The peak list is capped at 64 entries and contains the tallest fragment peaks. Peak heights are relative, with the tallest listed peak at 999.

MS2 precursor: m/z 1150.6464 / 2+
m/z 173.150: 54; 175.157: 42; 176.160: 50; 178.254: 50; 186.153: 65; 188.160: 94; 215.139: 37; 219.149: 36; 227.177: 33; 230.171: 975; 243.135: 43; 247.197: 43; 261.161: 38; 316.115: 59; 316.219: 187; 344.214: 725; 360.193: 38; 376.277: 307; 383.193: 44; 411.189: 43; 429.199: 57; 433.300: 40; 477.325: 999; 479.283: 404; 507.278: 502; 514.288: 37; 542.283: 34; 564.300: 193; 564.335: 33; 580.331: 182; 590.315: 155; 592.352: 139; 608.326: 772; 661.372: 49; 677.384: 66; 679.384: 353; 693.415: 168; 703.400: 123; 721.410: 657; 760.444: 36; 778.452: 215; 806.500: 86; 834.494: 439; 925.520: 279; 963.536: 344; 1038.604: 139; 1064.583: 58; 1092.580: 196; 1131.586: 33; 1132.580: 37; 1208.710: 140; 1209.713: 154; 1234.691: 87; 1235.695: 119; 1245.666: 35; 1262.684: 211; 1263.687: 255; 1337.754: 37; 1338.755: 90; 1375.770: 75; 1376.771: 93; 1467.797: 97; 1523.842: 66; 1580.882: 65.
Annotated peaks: 376.277 = y1; 477.325 = y2; 592.352 = y3; 679.384 = y4; 778.452 = y5; 925.520 = y6; 1038.604 = y7; 1208.710 = y9; 1337.754 = y10; 344.214 = b1; 507.278 = b2; 608.326 = b3; 721.410 = b4; 834.494 = b5; 963.536 = b6; 1092.580 = b7; 1262.684 = b9; 1375.770 = b10; 661.372 = y4-H2O; 760.444 = y5-H2O; 590.315 = b3-H2O; 703.400 = b4-H2O; 1131.586 = b8-H2O; 1132.580 = b8-NH3; 1245.666 = b9-NH3; 316.219 = a1; 479.283 = a2; 580.331 = a3; 693.415 = a4; 806.500 = a5; 1064.583 = a7; 1234.691 = a9; 215.139 = internal TL; 227.177 = internal LL; 243.135 = internal LE; 261.161 = internal IF; 316.115 = internal EEG; 429.199 = internal LEEG; 230.171 = tag ion; 1209.713 = y9 iso1; 1235.695 = a9 iso1; 1263.687 = b9 iso1; 1376.771 = b10 iso1
Likeliest peptide: [TMT6plex]-NYTLLEEGLIFVSN[Deamidated]TK[TMT6plex]
Certainty: 99%
Chemical formula: C100[13C]8H172N20[15N]2O32
Monoisotopic mass: 2299.2717 Da
Intensity explained: 89%
Bonds covered: 14 of 15
Species: Desulfitobacterium hafniense
Observed mass: 2299.278 Da
Residues the ladder does not order: G8-L9

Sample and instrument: The specimen is from Desulfitobacterium hafniense DCB-2. Sample details: strain: DCB-2; material: cells; extract: OFF-Gel peptide fraction; fraction: 01. Digestion enzyme: trypsin. Spectra were acquired by HCD fragmentation; the instrument was Orbitrap Fusion Lumos.